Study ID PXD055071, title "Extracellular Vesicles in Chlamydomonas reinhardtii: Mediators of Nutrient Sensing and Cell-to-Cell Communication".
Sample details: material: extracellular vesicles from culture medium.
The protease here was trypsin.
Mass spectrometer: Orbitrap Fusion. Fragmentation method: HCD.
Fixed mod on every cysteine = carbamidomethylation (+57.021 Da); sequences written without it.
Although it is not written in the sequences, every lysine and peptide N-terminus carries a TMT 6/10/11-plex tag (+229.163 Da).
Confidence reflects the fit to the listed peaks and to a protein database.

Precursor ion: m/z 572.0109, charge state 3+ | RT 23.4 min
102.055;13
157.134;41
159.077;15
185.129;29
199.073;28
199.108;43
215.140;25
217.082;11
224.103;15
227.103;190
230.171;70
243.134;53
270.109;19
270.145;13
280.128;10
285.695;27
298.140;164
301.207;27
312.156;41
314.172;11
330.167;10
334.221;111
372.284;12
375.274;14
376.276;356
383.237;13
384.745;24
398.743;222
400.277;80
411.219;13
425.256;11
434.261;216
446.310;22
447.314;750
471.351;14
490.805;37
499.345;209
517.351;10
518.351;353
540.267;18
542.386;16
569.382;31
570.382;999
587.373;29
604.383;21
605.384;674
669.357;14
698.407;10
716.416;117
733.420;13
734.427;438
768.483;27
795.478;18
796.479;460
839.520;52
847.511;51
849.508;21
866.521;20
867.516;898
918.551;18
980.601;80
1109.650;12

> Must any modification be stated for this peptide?
The answer is no.

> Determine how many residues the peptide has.
The peptide has 13 residues.

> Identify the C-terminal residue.
Lysine (K).

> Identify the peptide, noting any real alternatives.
{"AVVAPEAIESAAK": 0.99}

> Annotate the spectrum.
b4 = 570.382, b7 = 867.516, y2 = 447.314, y4 = 605.384, b6 = 796.479, y5 = 734.427, y1 = 376.276, y3 = 518.351, b3 = 499.345, internal PE = 227.103, internal APE = 298.140, y5-18 = 716.416, b8 = 980.601, b2 = 400.277, cleaved tag = 230.171, internal IE = 243.134, a7 = 839.520, y6 = 847.511, internal PE-28 = 199.108, internal IES-18 = 312.156, internal AI-28 = 157.134, y4-18 = 587.373, internal AI = 185.129, internal ES-18 = 199.073, a6 = 768.483, b1 = 301.207, internal IE-28 = 215.140, b7-18 = 849.508, internal PEAIE = 540.267, y7 = 918.551, a4 = 542.386, internal SA = 159.077, a3 = 471.351, imm(E) = 102.055, b9 = 1109.650, a2 = 372.284, internal ES = 217.082, internal EAI = 314.172, y12-18^2 = 698.407, internal APE-18 = 280.128, internal IES = 330.167

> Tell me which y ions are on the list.
y1, y2, y3, y4, y5, y6 and y7.